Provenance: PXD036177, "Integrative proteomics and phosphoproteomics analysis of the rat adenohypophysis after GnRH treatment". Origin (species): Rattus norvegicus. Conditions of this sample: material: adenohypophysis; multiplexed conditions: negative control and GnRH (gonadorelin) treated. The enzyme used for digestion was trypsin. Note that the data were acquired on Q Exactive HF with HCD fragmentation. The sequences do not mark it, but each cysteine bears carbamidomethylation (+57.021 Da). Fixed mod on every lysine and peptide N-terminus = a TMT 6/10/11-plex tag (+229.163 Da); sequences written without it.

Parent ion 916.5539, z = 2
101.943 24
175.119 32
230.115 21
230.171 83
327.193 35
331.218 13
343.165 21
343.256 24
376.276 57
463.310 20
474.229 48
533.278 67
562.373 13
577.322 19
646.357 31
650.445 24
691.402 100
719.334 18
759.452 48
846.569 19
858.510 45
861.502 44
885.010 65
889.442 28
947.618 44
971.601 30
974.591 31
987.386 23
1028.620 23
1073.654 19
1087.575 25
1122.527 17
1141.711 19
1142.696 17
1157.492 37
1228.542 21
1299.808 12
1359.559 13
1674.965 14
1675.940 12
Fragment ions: cleaved tag = 230.171, b1 = 331.218, y1 = 376.276, b3 = 533.278, y2-NH3 = 577.322, b4 = 646.357, y3 = 691.402, b5 = 759.452, b6 = 858.510, y5 = 861.502, b7 = 971.601, y6 = 974.591, b8 = 1028.620, y7 = 1073.654, b9 = 1141.711, y9 = 1299.808
Candidates:
1. TSDLIVLGLPW(+31.99)K 0.90
Monoisotopic mass: 1831.0861 Da
Cleavages seen: 9 of 11
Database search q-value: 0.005
Organism: Rattus norvegicus
Order taken from the database: S2-D3, P10-W11